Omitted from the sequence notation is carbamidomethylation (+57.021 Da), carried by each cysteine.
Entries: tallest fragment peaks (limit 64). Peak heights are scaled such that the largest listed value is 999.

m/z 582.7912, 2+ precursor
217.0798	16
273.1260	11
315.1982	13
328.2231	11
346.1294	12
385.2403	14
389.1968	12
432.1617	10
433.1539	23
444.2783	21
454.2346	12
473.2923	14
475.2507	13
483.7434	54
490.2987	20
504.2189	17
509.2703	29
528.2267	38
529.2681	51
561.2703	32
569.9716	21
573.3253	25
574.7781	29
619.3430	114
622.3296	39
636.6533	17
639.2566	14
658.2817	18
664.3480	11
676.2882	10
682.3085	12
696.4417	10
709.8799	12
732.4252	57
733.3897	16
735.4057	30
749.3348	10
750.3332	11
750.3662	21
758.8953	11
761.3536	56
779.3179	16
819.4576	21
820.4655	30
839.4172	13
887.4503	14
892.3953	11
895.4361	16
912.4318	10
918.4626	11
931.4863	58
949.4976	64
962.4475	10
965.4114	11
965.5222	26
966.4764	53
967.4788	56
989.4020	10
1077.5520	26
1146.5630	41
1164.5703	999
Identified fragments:
* 217.0798 = b_2
* 346.1294 = b_3
* 433.1539 = b_4
* 490.2987 = y_3
* 528.2267 = b_5-H2O
* 619.3430 = y_4
* 732.4252 = y_5
* 819.4576 = y_6
* 931.4863 = y_7-NH3
* 1164.5703 = parent
Assignment: TDESIETK[hydroxyisobutyryl]R [40%]

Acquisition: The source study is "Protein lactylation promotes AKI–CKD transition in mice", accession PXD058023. Sample: Mus musculus. Conditions of this sample: material: kidney. The digesting enzyme was trypsin. Instrument for these spectra: timsTOF Pro. Fragment m/z values are singly charged equivalents where a charge could be assigned, and as recorded otherwise.